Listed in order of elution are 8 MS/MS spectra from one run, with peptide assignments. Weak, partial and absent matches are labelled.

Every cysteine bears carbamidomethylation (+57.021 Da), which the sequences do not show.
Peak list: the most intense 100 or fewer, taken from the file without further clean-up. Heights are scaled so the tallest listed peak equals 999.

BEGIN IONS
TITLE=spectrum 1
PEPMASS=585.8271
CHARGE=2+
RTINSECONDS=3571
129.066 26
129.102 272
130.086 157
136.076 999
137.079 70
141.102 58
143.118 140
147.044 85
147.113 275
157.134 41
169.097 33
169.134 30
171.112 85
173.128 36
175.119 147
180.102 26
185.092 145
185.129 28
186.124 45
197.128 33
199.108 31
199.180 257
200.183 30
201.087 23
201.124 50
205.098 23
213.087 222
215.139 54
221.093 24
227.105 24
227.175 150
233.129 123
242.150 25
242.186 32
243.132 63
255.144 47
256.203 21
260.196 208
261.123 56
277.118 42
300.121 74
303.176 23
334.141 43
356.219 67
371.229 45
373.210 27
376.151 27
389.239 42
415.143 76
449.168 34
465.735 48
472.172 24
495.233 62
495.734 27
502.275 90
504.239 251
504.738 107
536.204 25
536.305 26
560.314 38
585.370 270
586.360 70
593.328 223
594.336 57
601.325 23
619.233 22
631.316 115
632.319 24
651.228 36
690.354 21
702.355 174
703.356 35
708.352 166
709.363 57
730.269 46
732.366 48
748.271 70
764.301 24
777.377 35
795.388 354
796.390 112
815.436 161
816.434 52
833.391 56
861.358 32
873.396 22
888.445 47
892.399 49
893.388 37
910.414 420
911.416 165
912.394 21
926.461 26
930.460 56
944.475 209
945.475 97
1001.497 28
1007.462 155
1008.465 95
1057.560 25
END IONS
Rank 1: LLELAEAQGAR
Confidence: 99%
Fragment matches:
mz,ion
175.12,y1
199.18,a2
200.18,a2 M+1
227.18,b2
303.18,y3
356.22,b3
502.28,y5
631.32,y6
632.32,y6 M+1
702.36,y7
703.36,y7 M+1
815.44,y8
816.43,y8 M+1
926.46,y9-18
944.48,y9
945.48,y9 M+1
1057.56,y10

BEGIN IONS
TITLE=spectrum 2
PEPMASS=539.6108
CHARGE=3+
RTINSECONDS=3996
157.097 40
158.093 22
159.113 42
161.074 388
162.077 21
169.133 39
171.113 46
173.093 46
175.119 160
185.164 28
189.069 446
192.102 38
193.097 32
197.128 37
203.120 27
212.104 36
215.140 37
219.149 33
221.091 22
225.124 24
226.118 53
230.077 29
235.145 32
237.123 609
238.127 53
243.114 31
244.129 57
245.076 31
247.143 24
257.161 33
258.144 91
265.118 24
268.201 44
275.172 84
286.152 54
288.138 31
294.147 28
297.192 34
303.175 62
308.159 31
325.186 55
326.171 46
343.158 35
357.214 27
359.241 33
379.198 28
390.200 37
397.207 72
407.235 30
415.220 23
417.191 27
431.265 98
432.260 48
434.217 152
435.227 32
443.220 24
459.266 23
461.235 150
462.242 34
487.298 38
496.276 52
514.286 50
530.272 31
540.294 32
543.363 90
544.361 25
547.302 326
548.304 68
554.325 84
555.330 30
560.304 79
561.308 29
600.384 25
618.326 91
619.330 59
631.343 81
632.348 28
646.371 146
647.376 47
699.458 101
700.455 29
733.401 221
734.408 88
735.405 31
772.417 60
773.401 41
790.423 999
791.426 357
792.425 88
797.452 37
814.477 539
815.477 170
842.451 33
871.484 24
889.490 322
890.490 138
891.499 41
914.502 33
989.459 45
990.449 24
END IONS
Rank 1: ELTAVIGGDEAVADQK isolated at M+1
Confidence: 90%
Fragment matches:
mz,ion
215.14,a2
225.12,b2-18
257.16,y2-18
258.14,y2-17
275.17,y2
326.17,b3-18
390.20,y3
397.21,b4-18
415.22,b4
443.22,y4-18
461.24,y4
462.24,y4 M+1
496.28,b5-18
514.29,b5
560.30,y5
561.31,y5 M+1
631.34,y6
632.35,y6 M+1
989.46,y10

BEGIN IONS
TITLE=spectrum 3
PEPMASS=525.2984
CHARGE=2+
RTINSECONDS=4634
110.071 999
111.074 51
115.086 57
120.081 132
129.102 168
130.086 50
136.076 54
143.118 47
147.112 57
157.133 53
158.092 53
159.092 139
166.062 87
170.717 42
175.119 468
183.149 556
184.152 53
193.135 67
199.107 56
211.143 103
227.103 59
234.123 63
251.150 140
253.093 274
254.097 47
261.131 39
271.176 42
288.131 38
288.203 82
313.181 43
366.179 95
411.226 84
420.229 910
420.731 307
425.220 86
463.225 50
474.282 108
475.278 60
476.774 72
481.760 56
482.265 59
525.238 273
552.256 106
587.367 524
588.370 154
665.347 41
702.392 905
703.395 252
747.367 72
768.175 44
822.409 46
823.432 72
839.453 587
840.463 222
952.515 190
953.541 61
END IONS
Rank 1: PLHDLWLR
Confidence: 99%
Fragment matches:
mz,ion
110.07,imm. H
111.07,imm. H M+1
158.09,y1-17
159.09,imm. W
175.12,y1
183.15,a2
184.15,a2 M+1
193.14,b2-18
211.14,b2
251.15,internal LH
253.09,internal HD
254.10,internal HD M+1
271.18,y2-17
288.20,y2
366.18,internal LHD
411.23,y6-18(2+)
420.23,y6(2+)
420.73,y6(2+) M+1
463.23,b4
474.28,y3
476.77,y7(2+)
552.26,internal HDLW
587.37,y4
588.37,y4 M+1
702.39,y5
703.40,y5 M+1
839.45,y6
840.46,y6 M+1

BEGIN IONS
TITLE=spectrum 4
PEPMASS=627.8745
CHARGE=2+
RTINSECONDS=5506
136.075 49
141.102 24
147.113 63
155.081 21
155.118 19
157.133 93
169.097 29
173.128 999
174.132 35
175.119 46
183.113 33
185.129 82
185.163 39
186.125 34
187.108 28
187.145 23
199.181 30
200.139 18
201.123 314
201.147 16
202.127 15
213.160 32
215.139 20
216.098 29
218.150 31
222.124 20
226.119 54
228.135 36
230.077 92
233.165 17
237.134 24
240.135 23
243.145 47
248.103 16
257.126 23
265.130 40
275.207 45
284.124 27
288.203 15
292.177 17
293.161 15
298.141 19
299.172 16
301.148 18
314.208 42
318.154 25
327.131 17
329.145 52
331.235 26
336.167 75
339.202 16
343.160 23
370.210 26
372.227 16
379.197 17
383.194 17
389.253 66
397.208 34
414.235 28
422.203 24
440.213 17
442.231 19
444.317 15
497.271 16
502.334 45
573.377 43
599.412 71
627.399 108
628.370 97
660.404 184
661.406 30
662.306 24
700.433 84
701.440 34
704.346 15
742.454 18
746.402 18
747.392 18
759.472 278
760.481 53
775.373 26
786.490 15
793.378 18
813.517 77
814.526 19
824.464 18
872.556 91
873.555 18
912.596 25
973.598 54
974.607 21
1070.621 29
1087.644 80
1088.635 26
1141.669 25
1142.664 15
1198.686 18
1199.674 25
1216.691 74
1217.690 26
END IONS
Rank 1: INN(+0.98)VIGQALLAK
Confidence: 80%
Alternatives: IN(+0.98)NVIGQALLAK, probability 15%
These differ only in where the modification sits.
Fragment matches, taking the likeliest candidate:
mz,ion
147.11,y1
200.14,a2
201.12,y2-17
202.13,y2-17 M+1
218.15,y2
228.14,b2
314.21,y3-17
331.24,y3
343.16,b3
414.24,a4
442.23,b4
444.32,y4
700.43,y7
701.44,y7 M+1
813.52,y8
814.53,y8 M+1
912.60,y9
1141.67,y11
1142.66,y11 M+1

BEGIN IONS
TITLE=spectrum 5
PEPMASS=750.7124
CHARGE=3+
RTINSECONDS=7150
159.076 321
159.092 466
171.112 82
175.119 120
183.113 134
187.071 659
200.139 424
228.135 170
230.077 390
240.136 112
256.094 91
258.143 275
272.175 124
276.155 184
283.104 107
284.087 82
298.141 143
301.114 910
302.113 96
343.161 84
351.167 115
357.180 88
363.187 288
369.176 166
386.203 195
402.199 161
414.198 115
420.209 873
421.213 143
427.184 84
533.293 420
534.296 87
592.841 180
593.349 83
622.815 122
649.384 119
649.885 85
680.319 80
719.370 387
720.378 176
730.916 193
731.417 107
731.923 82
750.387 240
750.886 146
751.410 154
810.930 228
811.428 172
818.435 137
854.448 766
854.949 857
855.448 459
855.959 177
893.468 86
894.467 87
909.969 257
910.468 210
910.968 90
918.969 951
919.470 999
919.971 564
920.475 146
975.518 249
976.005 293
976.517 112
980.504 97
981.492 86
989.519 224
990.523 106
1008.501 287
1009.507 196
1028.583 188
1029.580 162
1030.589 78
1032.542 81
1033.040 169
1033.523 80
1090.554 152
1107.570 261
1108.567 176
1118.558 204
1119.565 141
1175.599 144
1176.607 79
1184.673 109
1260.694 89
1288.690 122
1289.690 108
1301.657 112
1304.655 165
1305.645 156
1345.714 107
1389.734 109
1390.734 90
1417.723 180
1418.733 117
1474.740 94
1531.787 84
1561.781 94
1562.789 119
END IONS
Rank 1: AN(+0.98)NLESCYIRPLVWIGSEK
Confidence: 80%
Alternatives: ANN(+0.98)LESCYIRPLVWIGSEK, probability 15%
These differ only in where the modification sits.
Fragment matches, taking the likeliest candidate:
mz,ion
159.08,a2
159.09,imm. W
171.11,internal IG
187.07,b2
200.14,internal NL-28
228.14,internal NL
230.08,internal N(+0.98)N
258.14,y2-18
276.16,y2
283.10,b3-18
284.09,b3-17
301.11,b3
343.16,internal N(+0.98)NL
363.19,y3
386.20,a4
402.20,y4-18
414.20,b4
420.21,y4
421.21,y4 M+1
533.29,y5
534.30,y5 M+1
592.84,y10(2+)
649.38,y11(2+)
649.89,y11(2+) M+1
719.37,y6
720.38,y6 M+1
730.92,y12(2+)
731.42,y12(2+) M+1
731.92,y12(2+) M+2
810.93,y13(2+)
811.43,y13(2+) M+1
818.44,y7
854.45,y14(2+)
854.95,y14(2+) M+1
855.45,y14(2+) M+2
909.97,y15-18(2+)
910.47,y15-18(2+) M+1
910.97,y15-18(2+) M+2
918.97,y15(2+)
919.47,y15(2+) M+1
919.97,y15(2+) M+2
920.48,y15(2+) M+3
975.52,y16(2+)
1028.58,y9
1029.58,y9 M+1
1030.59,y9 M+2
1184.67,y10

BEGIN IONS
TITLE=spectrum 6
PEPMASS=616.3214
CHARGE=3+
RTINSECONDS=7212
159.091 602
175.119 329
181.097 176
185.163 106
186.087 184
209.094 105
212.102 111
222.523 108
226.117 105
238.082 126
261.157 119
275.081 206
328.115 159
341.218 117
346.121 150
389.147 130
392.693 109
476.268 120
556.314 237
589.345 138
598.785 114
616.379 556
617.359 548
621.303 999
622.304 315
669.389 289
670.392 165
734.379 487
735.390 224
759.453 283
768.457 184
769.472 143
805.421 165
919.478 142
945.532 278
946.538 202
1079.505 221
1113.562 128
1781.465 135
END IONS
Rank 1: KELGQLVCNAISEMVR
Confidence: 99%
Fragment matches:
mz,ion
175.12,y1
186.09,internal GQ
275.08,internal CN
341.22,internal QLV
556.31,b5
621.30,y5
622.30,y5 M+1
669.39,b6
670.39,b6 M+1
734.38,y6
768.46,b7
805.42,y7
919.48,y8
1079.51,y9
1113.56,b10

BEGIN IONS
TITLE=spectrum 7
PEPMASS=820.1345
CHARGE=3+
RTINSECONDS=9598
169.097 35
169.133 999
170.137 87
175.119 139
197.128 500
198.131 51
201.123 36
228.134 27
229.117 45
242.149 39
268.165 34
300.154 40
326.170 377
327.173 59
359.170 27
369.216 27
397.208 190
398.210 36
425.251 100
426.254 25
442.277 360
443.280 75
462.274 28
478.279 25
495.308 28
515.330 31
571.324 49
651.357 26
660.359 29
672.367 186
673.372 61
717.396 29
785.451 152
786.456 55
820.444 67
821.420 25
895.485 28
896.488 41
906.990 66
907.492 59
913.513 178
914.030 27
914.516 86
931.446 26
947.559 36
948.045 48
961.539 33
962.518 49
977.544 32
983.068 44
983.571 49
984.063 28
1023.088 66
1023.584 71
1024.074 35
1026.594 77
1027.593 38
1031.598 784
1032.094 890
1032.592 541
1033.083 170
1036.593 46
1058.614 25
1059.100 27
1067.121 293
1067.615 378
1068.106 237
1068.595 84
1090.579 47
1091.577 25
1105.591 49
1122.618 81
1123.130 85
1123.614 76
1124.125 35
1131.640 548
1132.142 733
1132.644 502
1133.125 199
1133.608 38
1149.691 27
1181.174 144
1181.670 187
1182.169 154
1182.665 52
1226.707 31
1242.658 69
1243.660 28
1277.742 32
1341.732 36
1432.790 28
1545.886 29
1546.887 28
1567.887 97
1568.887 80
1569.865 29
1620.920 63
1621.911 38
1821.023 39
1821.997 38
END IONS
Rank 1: PVEAPAGLRPLMSLLQITEPGIR
Confidence: 99%
Fragment matches:
mz,ion
169.10,internal AP
169.13,a2
170.14,a2 M+1
175.12,y1
197.13,b2
198.13,b2 M+1
201.12,internal SL
229.12,internal VE
242.15,internal LQ
268.17,internal PGI
300.15,internal VEA
326.17,b3
327.17,b3 M+1
369.22,a4
397.21,b4
398.21,b4 M+1
425.25,y4-17
426.25,y4-17 M+1
442.28,y4
443.28,y4 M+1
571.32,y5
651.36,b13-18(2+)
660.36,b13(2+)
672.37,y6
673.37,y6 M+1
717.40,b8-18
785.45,y7
786.46,y7 M+1
896.49,y8-17
913.51,y8
914.52,y8 M+1
947.56,y17(2+)
983.07,y18(2+)
983.57,y18(2+) M+1
1023.09,y19-17(2+)
1023.58,y19-17(2+) M+1
1026.59,y9
1027.59,y9 M+1
1031.60,y19(2+)
1032.09,y19(2+) M+1
1032.59,y19(2+) M+2
1067.12,y20(2+)
1067.62,y20(2+) M+1
1122.62,y21-18(2+)
1131.64,y21(2+)
1132.14,y21(2+) M+1
1132.64,y21(2+) M+2
1181.17,y22(2+)
1181.67,y22(2+) M+1
1182.17,y22(2+) M+2
1182.67,y22(2+) M+3
1226.71,y11
1432.79,b14
1545.89,b15
1546.89,b15 M+1
1567.89,y14
1568.89,y14 M+1

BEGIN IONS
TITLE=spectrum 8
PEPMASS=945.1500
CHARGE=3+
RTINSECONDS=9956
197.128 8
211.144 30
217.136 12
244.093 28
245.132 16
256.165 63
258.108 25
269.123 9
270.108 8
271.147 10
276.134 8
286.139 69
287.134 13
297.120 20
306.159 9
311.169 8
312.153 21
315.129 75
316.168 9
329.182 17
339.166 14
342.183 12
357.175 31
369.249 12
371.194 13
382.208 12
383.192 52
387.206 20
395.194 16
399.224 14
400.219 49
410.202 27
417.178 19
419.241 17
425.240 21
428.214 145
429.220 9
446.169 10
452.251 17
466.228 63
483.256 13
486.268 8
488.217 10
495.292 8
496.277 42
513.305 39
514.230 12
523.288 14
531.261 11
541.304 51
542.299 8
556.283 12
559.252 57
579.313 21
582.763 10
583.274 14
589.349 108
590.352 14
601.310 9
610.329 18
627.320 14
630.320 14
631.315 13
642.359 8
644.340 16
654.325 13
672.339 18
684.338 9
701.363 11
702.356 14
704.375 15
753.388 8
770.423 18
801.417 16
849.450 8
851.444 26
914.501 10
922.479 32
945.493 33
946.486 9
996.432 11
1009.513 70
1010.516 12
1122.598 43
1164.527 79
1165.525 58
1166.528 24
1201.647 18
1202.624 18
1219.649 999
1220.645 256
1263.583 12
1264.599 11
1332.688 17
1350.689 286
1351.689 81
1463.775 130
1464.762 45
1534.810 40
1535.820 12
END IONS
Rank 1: LGNPLFQPGTVFQAVVPAGCWFAAER isolated at M+1
Confidence: 40%
Alternatives: LGN(+0.98)PLFQPGTVFQAVVPAGCWFAAER, probability 15%
A deamidated peptide is hard to tell from a heavier isotope of the unmodified one.
Fragment matches, taking the likeliest candidate:
mz,ion
287.13,y2-17
382.21,b4
495.29,b5
582.76,y10(2+)
642.36,b6
753.39,b7-17
770.42,b7
849.45,b8-18
996.43,y8
1164.53,y10
1165.53,y10 M+1
1166.53,y10 M+2
1263.58,y11

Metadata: The biological material was derived from Cupriavidus metallidurans CH34. Conditions of this sample: medium: Tris-buffered mineral salt medium with sodium gluconate. Proteins were digested with trypsin. The mass spectrometer used was Orbitrap Exploris 480, with HCD as the fragmentation method.